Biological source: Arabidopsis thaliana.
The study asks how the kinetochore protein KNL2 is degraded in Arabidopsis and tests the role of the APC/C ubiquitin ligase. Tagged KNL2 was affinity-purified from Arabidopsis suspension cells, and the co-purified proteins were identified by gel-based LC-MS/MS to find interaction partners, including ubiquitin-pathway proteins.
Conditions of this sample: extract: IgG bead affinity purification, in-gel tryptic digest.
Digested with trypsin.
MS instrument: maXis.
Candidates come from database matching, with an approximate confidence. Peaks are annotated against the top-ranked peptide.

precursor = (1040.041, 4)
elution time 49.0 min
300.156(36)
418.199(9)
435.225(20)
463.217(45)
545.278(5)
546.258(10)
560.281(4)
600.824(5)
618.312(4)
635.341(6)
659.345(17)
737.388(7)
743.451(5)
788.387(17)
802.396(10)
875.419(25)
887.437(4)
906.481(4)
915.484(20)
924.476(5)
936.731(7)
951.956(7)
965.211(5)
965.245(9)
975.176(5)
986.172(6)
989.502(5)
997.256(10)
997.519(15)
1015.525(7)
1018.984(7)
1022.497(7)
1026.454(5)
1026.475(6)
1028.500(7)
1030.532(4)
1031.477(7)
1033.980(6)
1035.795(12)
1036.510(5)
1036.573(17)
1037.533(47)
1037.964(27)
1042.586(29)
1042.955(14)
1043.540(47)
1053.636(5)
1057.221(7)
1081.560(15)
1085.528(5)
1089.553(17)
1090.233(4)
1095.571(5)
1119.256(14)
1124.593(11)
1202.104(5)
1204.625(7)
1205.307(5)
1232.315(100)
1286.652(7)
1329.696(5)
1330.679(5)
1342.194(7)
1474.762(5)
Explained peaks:
  418.20 y(3) +QDR
  546.26 y(4) +Q
  659.35 y(5) +I
  788.39 y(6) +E
  875.42 y(7) +S
  1089.55 y(9) +TL
  545.28 y(9)²⁺
  737.39 y(13)²⁺
  1081.56 y(30)³⁺
  1119.26 y(31)³⁺ +L
  1232.32 y(34)³⁺ +PLE
  1286.65 y(35)³⁺ +Y
  1329.70 y(36)³⁺ +E
  997.52 y(36)⁴⁺
  300.16 b(3) +VAE
  463.22 b(4) +Y
  560.28 b(5) +P
  802.40 b(7) +LE
  915.48 b(8) +L
  1057.22 b(30)³⁺
  1204.63 b(34)³⁺
  435.23 a(4)
  1035.80 precursor-NH3⁴⁺
Proposed sequence: VAEYPLELPSHPAEKPLESKPGSNLPSSITLSEIQQDR - fairly confident, 90%
Intensity explained: 52%
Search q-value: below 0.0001
Order not fixed by the main ion series: V1-A2, L6-E7, P9-L25, P26-I29, Q36-R38